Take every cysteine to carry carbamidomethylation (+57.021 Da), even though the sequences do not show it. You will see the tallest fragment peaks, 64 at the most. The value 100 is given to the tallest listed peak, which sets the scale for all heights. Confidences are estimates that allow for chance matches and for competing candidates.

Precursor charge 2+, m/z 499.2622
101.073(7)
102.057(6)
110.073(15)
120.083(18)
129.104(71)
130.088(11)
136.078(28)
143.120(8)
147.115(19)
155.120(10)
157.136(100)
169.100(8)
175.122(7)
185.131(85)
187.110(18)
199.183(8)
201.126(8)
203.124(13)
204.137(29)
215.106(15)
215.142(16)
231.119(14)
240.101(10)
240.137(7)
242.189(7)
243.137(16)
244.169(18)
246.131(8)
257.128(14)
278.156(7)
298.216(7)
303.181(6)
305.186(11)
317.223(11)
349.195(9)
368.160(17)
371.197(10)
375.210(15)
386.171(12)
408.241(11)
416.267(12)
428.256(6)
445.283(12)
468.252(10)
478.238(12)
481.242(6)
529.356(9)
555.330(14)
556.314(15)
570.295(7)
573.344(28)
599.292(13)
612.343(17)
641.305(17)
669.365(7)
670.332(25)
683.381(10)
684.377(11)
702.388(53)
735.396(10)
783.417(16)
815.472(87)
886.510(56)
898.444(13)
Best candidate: VDIAMYSAK (prob. 99%)
Mods: none
Calculated monoisotopic mass: 996.4950 Da
Precursor error: +14.9 ppm
Protein: EAL domain-containing protein (RAK27_11105, A0AAW9KAH5)
Residues: 524-532
Species: Carnobacterium maltaromaticum
Fragment matches: 147.115 = y1, 305.186 = y3, 468.252 = y4, 599.292 = y5, 670.332 = y6, 783.417 = y7, 898.444 = y8, 215.106 = b2, 129.104 = y1-H2O, 130.088 = y1-NH3, 201.126 = y2-NH3, 187.110 = a2, 136.078 = imm(Y)

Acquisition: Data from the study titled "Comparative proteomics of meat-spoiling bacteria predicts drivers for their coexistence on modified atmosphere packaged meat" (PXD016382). The sample: material: bacterial cells; medium: meat simulation medium; time: exponential growth phase. Digestion was done with trypsin. Tandem mass spectra were obtained on Q Exactive HF-X by means of HCD fragmentation.